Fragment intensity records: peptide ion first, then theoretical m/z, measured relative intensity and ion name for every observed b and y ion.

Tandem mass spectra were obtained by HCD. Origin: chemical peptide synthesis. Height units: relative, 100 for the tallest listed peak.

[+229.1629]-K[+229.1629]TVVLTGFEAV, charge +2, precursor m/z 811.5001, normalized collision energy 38
118.086 9% "y1"; 189.123 8% "y2"; 318.166 1% "y3"; 500.352 62% "b5++"; 550.876 46% "b6++";
579.387 100% "b7++"; 587.428 10% "b1"; 652.921 29% "b8++"; 688.476 9% "b2"; 717.442 38% "b9++";
752.961 6% "b10++"; 787.544 18% "b3"; 886.613 22% "b4"; 999.697 14% "b5"; 1100.744 5% "b6";
1157.766 9% "b7"; 1304.834 3% "b8"; 1433.877 1% "b9"

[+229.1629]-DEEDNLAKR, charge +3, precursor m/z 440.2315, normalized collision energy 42
175.119 100% "y1"; 303.214 36% "y2"; 345.197 60% "b1"; 374.251 100% "y3"; 474.240 90% "b2";
487.335 29% "y4"; 601.378 15% "y5"; 603.282 45% "b3"; 718.309 78% "b4"; 832.352 20% "b5"

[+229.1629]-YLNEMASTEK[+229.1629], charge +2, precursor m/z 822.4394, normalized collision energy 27
376.276 100% "y1"; 393.234 93% "b1"; 505.318 24% "y2"; 506.318 86% "b2"; 606.366 27% "y3";
620.361 42% "b3"; 693.398 62% "y4"; 749.403 72% "b4"; 764.435 64% "y5"; 880.444 64% "b5";
895.476 87% "y6"; 951.481 45% "b6"; 1024.518 53% "y7"; 1038.513 30% "b7"; 1138.561 82% "y8";
1139.560 38% "b8"; 1251.645 96% "y9"; 1268.603 50% "b9"

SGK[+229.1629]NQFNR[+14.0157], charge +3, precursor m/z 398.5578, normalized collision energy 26
145.061 16% "b2"; 189.135 19% "y1"; 303.178 33% "y2"; 308.684 14% "b4++"; 346.677 8% "y5++";
372.714 7% "b5++"; 450.246 100% "y3"; 502.319 41% "b3"; 525.306 16% "y6++"; 553.817 5% "y7++";
578.305 14% "y4"; 616.362 10% "b4"; 692.347 10% "y5"